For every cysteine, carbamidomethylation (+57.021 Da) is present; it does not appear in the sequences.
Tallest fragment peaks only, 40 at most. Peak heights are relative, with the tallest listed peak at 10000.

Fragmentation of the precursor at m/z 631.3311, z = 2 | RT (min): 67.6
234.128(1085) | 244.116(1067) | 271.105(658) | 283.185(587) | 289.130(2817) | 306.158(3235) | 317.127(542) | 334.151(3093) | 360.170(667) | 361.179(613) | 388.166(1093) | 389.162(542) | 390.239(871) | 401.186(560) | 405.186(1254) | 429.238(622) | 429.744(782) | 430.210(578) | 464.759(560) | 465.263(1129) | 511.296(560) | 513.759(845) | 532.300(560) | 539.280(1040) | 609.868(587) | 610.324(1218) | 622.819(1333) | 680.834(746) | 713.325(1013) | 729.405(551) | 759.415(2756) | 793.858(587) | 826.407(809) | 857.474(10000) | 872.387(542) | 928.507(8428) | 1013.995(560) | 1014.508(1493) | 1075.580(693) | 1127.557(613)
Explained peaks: 306.158 a2, 334.151 b2, 390.239 y4, 405.186 b3, 429.238 y9²⁺, 464.759 y10²⁺, 532.300 y6, 539.280 PLDAAA internal, 622.819 parent-NH3²⁺, 857.474 y9, 928.507 y10, 1014.508 b10, 1075.580 y11
Candidates, best first: {"WFAPLDAAAATK": "almost certain, 99%"}
Modified residues: none | Elemental formula: C60H88N14O16 | Calculated mass: 1260.6503 Da | Cleavages seen: 6 of 11 | Species: Flavobacterium johnsoniae | Neutral mass: 1260.648 Da | Order not fixed by the main ion series: P4-D6, T11-K12

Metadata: Sample source (organism): Flavobacterium johnsoniae. Experimental condition: medium: CYE medium. Enzyme: trypsin. The spectra were recorded on timsTOF Pro.